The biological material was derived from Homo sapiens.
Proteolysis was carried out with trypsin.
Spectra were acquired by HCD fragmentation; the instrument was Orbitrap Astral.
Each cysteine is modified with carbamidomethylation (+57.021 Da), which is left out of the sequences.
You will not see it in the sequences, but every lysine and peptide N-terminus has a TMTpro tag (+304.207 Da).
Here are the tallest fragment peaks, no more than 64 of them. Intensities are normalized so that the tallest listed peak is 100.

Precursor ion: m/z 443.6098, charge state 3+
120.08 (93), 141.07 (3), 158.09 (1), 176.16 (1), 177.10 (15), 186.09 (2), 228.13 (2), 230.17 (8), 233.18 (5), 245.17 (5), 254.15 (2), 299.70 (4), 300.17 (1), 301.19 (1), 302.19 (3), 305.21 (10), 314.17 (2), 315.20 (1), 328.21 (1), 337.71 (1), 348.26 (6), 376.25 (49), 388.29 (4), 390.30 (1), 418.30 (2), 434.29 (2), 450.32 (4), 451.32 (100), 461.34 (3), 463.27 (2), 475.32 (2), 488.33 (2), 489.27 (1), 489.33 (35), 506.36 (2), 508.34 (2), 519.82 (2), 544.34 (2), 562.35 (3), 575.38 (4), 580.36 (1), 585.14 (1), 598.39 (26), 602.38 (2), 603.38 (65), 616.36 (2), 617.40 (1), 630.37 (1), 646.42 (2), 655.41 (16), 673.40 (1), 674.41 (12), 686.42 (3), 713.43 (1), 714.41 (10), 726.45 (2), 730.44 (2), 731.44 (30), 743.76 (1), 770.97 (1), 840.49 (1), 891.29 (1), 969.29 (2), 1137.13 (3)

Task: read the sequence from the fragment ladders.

A neutral mass of 1327.808 Da follows from the precursor at m/z 443.6098 with charge 3+.

y ladder, read from the C-terminal end, beginning with water plus a proton (19.018):
y1 451.32: +432.30 = K(+304.21)
y2 598.39: +147.07 = F
y3 655.41: +57.02 = G
y4 726.45: +71.04 = A
y5 840.49: +114.04 = N
Whole peptide (MH+) minus the last y ion: 488.32 = a gap consistent with A + L/I, after taking off the terminal +304.21

Take a proton (1.007) as the start and read the b series from the N-terminus:
b1 376.25: +375.24 = A with the terminal +304.21
b2 489.33: +113.08 = L/I
b3 603.38: +114.05 = N
b4 674.41: +71.03 = A
b5 731.44: +57.03 = G
Final b -> MH+ less water: 579.36 = a gap consistent with F + K(+304.21)

We match the spectrum to ALNAGFK, calculated mass 1327.811 Da. The steps do not tell L from I, so the letters chosen there are not shown by the ladders.

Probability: 0.99
Fragment matches: y1 = 451.32 | immonium F = 120.08 | b3 = 603.38 | b1 = 376.25 | b2 = 489.33 | b5 = 731.44 | y2 = 598.39 | y3 = 655.41 | b4 = 674.41 | b5-NH3 = 714.41 | tag ion = 305.21 | a1 = 348.26 | a3 = 575.38 | y2 2+ = 299.70 | a2 = 461.34 | internal NA = 186.09 | y4 = 726.45 | internal LN = 228.13 | y1-NH3 = 434.29 | internal NA-CO = 158.09 | y3 2+ = 328.21 | y5 = 840.49 | b5-H2O = 713.43